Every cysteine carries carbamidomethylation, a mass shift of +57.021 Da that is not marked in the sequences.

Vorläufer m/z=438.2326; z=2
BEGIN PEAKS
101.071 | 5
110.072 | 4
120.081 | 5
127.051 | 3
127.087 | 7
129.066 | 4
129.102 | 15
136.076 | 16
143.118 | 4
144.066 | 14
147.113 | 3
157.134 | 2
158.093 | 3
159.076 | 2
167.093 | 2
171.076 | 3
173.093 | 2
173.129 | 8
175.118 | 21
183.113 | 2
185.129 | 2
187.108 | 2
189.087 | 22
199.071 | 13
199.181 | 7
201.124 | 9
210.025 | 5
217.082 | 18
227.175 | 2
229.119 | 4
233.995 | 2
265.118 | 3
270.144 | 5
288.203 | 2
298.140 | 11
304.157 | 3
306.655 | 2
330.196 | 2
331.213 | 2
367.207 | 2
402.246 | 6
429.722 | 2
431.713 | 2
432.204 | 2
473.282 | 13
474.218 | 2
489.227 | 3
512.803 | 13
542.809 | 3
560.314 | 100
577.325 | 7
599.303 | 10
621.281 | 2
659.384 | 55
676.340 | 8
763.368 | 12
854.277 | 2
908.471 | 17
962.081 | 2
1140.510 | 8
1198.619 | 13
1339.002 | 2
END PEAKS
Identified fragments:
* 175.12 = y1
* 288.20 = y2
* 402.25 = y3
* 473.28 = y4
* 560.31 = y5
* 659.38 = y6
* 330.20 = y6^2+
* 217.08 = b2
* 474.22 = b5
* 158.09 = y1-NH3
* 199.07 = b2-H2O
* 298.14 = b3-H2O
* 189.09 = a2
* 429.72 = prec-NH3^2+
* 159.08 = int. SA
* 173.13 = int. TV-CO
* 183.11 = int. TV-H2O
* 187.11 = int. VS
* 201.12 = int. TV
Ranking:
  DTVSANLR (0.99)
Mods: none | Chemical formula: C35H62N12O14 | Precursor mass error: -0.2 ppm | Share of listed intensity explained: 56% | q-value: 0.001 | Protein match: 3-oxoacyl-[acyl-carrier-protein] synthase 1 (fabB, Q02K94) | Protein positions: 20-27 | Taxon: Pseudomonas aeruginosa | Measured neutral mass: 874.451 Da

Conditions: Origin (species): Pseudomonas aeruginosa BWHPSA046. The sample: strain: PAO1; material: total cell lysate; extract: streptavidin enrichment of desthiobiotin-clicked proteins. Digestion protease: trypsin. The data come from Q Exactive Plus. The software merged each recognised isotope cluster into one peak at charge 1.